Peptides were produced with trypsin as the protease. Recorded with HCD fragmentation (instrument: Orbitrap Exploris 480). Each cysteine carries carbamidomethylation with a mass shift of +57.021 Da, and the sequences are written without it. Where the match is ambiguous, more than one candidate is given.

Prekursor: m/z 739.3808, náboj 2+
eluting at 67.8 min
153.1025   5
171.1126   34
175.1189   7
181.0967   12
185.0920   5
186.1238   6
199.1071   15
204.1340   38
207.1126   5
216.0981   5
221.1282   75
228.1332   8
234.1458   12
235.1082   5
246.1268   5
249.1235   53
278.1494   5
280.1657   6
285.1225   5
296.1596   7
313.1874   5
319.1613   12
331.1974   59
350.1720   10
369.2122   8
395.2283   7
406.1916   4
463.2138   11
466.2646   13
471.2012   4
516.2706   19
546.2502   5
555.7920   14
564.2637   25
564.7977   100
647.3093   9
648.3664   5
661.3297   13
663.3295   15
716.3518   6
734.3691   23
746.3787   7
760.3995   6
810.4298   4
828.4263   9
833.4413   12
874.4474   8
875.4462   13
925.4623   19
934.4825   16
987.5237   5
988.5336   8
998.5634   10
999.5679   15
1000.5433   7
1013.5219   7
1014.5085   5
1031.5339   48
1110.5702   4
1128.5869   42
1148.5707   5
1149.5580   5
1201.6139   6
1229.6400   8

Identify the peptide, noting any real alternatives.
TFTPPTVAVTGSN(+0.98)GK, 99%

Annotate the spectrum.
204.1340 -> y2, 319.1613 -> y3, 406.1916 -> y4, 463.2138 -> y5, 564.2637 -> y6, 663.3295 -> y7, 734.3691 -> y8, 833.4413 -> y9, 934.4825 -> y10, 1031.5339 -> y11, 516.2706 -> y11^2, 1128.5869 -> y12, 564.7977 -> y12^2, 1229.6400 -> y13, 249.1235 -> b2, 350.1720 -> b3, 186.1238 -> y2-H2O, 546.2502 -> y6-H2O, 716.3518 -> y8-H2O, 1013.5219 -> y11-H2O, 1014.5085 -> y11-NH3, 1110.5702 -> y12-H2O, 555.7920 -> y12-H2O^2, 221.1282 -> a2, 171.1126 -> internal-VA, 181.0967 -> internal-TP-H2O, 199.1071 -> internal-TP, 278.1494 -> internal-TPP-H2O, 296.1596 -> internal-TPP, 369.2122 -> internal-PTVA, 395.2283 -> internal-PPTV, 466.2646 -> internal-PPTVA

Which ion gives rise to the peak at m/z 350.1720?
At m/z 350.1720 the ion is b3, which denotes the first 3 residues (TFT), charge 1+.

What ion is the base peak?
At m/z 564.7977: y12^2, corresponding to the last 12 residues (PPTVAVTGSNGK), charge 2+.

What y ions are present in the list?
y2, y3, y4, y5, y6, y7, y8, y9, y10, y11, y12 and y13.

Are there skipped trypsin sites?
No missed sites.